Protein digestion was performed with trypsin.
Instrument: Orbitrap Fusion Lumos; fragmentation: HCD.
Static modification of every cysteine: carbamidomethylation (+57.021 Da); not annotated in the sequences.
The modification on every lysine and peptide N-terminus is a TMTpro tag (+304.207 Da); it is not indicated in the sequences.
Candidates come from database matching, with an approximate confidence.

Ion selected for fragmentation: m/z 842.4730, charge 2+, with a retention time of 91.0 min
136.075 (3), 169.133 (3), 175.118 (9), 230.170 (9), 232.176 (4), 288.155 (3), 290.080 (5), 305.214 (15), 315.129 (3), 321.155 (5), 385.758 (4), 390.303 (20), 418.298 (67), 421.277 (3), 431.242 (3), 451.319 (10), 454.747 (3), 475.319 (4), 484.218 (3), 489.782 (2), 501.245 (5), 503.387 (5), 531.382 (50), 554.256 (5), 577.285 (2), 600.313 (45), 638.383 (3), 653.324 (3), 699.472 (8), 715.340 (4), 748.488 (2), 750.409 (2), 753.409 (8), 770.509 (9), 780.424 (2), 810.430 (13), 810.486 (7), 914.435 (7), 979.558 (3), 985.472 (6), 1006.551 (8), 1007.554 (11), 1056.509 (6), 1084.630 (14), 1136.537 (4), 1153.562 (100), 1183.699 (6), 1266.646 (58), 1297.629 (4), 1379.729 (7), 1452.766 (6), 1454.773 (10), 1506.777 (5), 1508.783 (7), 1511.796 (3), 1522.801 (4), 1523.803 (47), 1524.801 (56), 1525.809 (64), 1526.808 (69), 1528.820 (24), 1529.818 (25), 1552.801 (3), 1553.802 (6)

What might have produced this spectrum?
ILPAAAQDVYYR
Chance of being right: 0.99

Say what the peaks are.
136.075 = immonium Y, 175.118 = y1, 305.214 = cleaved tag, 315.129 = int(AQD), 321.155 = y2-NH3, 390.303 = a1, 418.298 = b1, 484.218 = y3-NH3, 501.245 = y3, 503.387 = a2, 531.382 = b2, 554.256 = int(PAAAQD), 577.285 = y10 2+, 600.313 = y4, 699.472 = b4, 715.340 = y5, 770.509 = b5, 914.435 = y7, 985.472 = y8, 1056.509 = y9, 1084.630 = b8, 1136.537 = y10-NH3, 1153.562 = y10, 1183.699 = b9, 1266.646 = y11

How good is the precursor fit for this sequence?
-0.1 ppm, based on a calculated m/z of 842.4731.

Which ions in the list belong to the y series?
y1, y3, y4, y5, y7, y8, y9, y10 and y11.

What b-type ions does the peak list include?
b1, b2, b4, b5, b8 and b9.